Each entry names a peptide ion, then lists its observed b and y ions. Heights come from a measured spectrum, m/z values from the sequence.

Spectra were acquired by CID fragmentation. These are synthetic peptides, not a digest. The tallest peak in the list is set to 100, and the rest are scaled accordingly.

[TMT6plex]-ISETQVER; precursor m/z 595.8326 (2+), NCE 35
175.119; 24 y1,
304.162; 4 y2,
316.672; 4 y5^2+,
343.254; 33 b1,
381.193; 1 y6^2+,
403.230; 9 y3,
424.709; 3 y7^2+,
430.286; 17 b2,
531.289; 17 y4,
559.329; 75 b3,
632.336; 57 y5,
660.377; 13 b4,
761.379; 13 y6,
788.435; 64 b5,
848.411; 76 y7,
887.504; 35 b6,
1016.546; 100 b7

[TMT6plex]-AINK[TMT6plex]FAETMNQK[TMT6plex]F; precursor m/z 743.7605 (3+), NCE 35
301.207; 6 b1,
414.291; 6 b2,
443.300; 13 b4^2+,
448.747; 2 y5^2+,
516.834; 24 b5^2+,
523.344; 13 y2,
528.334; 4 b3,
552.352; 21 b6^2+,
563.792; 100 y7^2+,
616.874; 56 b7^2+,
651.403; 10 y3,
667.398; 29 b8^2+,
732.918; 13 b9^2+,
765.446; 18 y4,
789.939; 16 b10^2+,
851.474; 7 y10^2+,
853.969; 23 b11^2+,
885.592; 1 b4,
896.486; 11 y5,
908.495; 18 y11^2+,
965.037; 21 y12^2+,
997.534; 24 y6,
1032.661; 2 b5,
1103.698; 3 b6,
1126.576; 10 y7,
1197.614; 10 y8,
1232.740; 4 b7,
1333.788; 2 b8,
1344.682; 3 y9,
1464.828; 1 b9

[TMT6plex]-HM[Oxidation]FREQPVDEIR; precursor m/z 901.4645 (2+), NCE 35
288.203; 50 y2,
417.246; 100 y3,
1385.683; 75 b9,
1514.726; 25 b10

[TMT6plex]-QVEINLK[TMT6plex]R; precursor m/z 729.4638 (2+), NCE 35
358.229; 31 b1,
436.798; 14 y5^2+,
457.297; 17 b2,
532.377; 10 y2,
550.853; 7 y7^2+,
586.340; 41 b3,
642.408; 28 b7^2+,
645.461; 7 y3,
699.424; 100 b4,
759.504; 10 y4,
813.467; 10 b5,
872.588; 38 y5,
926.551; 7 b6,
1001.630; 24 y6,
1100.699; 34 y7,
1283.809; 31 b7

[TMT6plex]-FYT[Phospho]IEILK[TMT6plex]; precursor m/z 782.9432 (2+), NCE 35
376.276; 42 y1,
377.239; 23 b1,
422.789; 1 y5^2+,
489.360; 32 y2,
513.296; 4 y6^2+,
540.302; 21 b2,
602.444; 34 y3,
721.316; 6 b3,
731.486; 56 y4,
834.400; 4 b4,
844.570; 100 y5,
963.443; 19 b5,
1025.584; 3 y6,
1076.527; 16 b6,
1188.648; 7 y7,
1189.611; 18 b7

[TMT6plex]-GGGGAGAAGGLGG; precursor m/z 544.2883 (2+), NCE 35
246.145; 6 y3,
303.166; 6 y4,
360.188; 22 y5,
431.225; 28 y6,
502.262; 6 y7,
529.293; 17 b5,
559.283; 11 y8,
657.352; 39 b7,
728.389; 50 b8,
785.410; 22 b9,
842.432; 100 b10

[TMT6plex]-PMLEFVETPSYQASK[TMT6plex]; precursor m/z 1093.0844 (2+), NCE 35
376.276; 16 y1,
458.263; 20 b2,
463.308; 9 y2,
534.345; 11 y3,
555.803; 3 y8^2+,
571.348; 22 b3,
620.325; 2 y9^2+,
662.403; 9 y4,
669.859; 1 y10^2+,
700.390; 53 b4,
743.393; 2 y11^2+,
807.914; 3 y12^2+,
825.467; 11 y5,
847.459; 63 b5,
864.456; 5 y13^2+,
912.499; 8 y6,
929.977; 2 y14^2+,
946.527; 60 b6,
1009.552; 100 y7,
1075.570; 71 b7,
1110.599; 33 y8,
1176.617; 56 b8,
1239.642; 46 y9,
1273.670; 2 b9,
1338.710; 28 y10,
1360.702; 3 b10,
1485.779; 31 y11,
1523.765; 2 b11,
1614.821; 15 y12,
1651.824; 5 b12,
1722.861; 3 b13,
1727.905; 5 y13,
1809.893; 4 b14,
1858.946; 1 y14

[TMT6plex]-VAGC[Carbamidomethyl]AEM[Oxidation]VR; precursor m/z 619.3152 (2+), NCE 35
175.119; 4 y1,
274.187; 5 y2,
329.239; 61 b1,
400.276; 31 b2,
419.681; 1 y7^2+,
421.223; 25 y3,
457.297; 11 b3,
550.265; 5 y4,
688.365; 28 b5,
781.333; 6 y6,
817.408; 100 b6,
838.355; 27 y7,
909.392; 73 y8,
964.443; 21 b7,
1063.511; 17 b8

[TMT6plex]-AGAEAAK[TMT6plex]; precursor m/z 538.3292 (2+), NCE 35
301.207; 40 b1,
324.200; 2 y4^2+,
358.229; 17 b2,
359.718; 17 y5^2+,
376.276; 68 y1,
388.229; 3 y6^2+,
429.266; 46 b3,
447.313; 59 y2,
518.350; 100 y3,
558.308; 73 b4,
629.346; 48 b5,
647.393; 39 y4,
700.383; 37 b6,
718.430; 34 y5,
775.451; 83 y6

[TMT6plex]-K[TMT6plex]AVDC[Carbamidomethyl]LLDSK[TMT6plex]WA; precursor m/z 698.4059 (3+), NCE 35
276.134; 1 y2,
294.218; 4 b1^2+,
329.736; 8 b2^2+,
379.270; 9 b3^2+,
436.784; 100 b4^2+,
516.799; 49 b5^2+,
573.341; 61 b6^2+,
587.428; 4 b1,
629.883; 47 b7^2+,
633.392; 11 y3,
658.465; 4 b2,
668.842; 87 y9^2+,
687.397; 56 b8^2+,
718.376; 4 y10^2+,
720.424; 48 y4,
730.913; 13 b9^2+,
757.534; 3 b3,
835.451; 41 y5,
872.561; 7 b4,
909.542; 7 b10^2+,
948.535; 24 y6,
1032.591; 1 b5,
1061.619; 5 y7,
1145.675; 4 b6,
1221.650; 24 y8,
1258.759; 1 b7,
1336.677; 4 y9,
1373.786; 3 b8

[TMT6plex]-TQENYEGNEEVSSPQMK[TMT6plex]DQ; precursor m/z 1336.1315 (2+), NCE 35
459.276; 1 b2,
588.319; 9 b3,
619.361; 6 y3,
702.362; 8 b4,
750.402; 6 y4,
865.425; 10 b5,
878.460; 2 y5,
975.513; 36 y6,
994.468; 24 b6,
1051.489; 3 b7,
1062.545; 15 y7,
1149.577; 29 y8,
1165.532; 10 b8,
1171.026; 1 y18^2+,
1205.583; 20 b17^2+,
1248.646; 17 y9,
1263.097; 100 b18^2+,
1294.575; 14 b9,
1377.688; 11 y10,
1423.617; 16 b10,
1506.731; 4 y11,
1522.686; 23 b11,
1609.718; 7 b12,
1677.795; 15 y13,
1696.750; 14 b13,
1806.838; 5 y14,
1921.861; 3 b15,
1969.901; 2 y15